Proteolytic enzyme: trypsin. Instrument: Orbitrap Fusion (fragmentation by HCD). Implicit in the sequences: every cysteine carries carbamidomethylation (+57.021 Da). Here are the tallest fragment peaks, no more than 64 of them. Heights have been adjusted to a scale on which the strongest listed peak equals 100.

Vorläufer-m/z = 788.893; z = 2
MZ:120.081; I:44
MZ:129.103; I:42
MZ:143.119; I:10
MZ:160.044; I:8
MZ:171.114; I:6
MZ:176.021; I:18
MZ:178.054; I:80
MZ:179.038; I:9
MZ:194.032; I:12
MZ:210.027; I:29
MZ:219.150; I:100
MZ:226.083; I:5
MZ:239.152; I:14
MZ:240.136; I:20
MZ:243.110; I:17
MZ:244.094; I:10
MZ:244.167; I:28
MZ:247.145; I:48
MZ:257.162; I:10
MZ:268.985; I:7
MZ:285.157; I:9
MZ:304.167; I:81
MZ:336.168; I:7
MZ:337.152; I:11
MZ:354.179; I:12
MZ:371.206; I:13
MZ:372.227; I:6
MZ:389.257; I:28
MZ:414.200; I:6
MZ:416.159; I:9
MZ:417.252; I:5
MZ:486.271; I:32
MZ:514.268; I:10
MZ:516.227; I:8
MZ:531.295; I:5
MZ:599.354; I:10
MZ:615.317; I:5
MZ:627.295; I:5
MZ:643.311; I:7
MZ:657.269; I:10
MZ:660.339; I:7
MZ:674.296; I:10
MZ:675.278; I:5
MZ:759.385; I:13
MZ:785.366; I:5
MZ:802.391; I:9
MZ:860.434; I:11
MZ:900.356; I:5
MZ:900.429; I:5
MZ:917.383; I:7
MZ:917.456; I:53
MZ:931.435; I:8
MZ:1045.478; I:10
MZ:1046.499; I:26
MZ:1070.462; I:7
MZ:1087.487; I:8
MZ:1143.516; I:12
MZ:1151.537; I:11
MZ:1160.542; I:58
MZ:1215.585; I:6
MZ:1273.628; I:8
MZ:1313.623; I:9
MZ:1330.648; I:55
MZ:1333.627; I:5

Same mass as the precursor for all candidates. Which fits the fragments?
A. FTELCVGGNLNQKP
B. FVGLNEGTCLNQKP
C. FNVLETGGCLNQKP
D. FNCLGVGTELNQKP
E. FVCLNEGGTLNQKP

It's B: FVGLNEGTCLNQKP. b and y ions matched in the spectrum: 5 for A, 17 for B, 6 for C, 5 for D and 7 for E.

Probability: 99%
Peak assignments: 120.081 Imm-F, 143.119 internal GL-CO, 171.114 internal GL, 219.150 a2, 226.083 internal NE-H2O, 243.110 internal NQ, 244.094 internal NE, 244.167 y2, 247.145 b2, 257.162 internal QK, 285.157 internal GLN, 304.167 b3, 371.206 internal NQK, 372.227 y3, 389.257 a4, 414.200 internal GLNE, 417.252 b4, 486.271 y4, 514.268 b5-NH3, 516.227 internal CLNQ, 531.295 b5, 599.354 y5, 643.311 b6-NH3, 660.339 b6, 759.385 y6, 860.434 y7, 900.429 y8-NH3, 917.456 y8, 1046.499 y9, 1143.516 y10-NH3, 1160.542 y10, 1273.628 y11, 1313.623 y12-NH3, 1330.648 y12, 1333.627 b12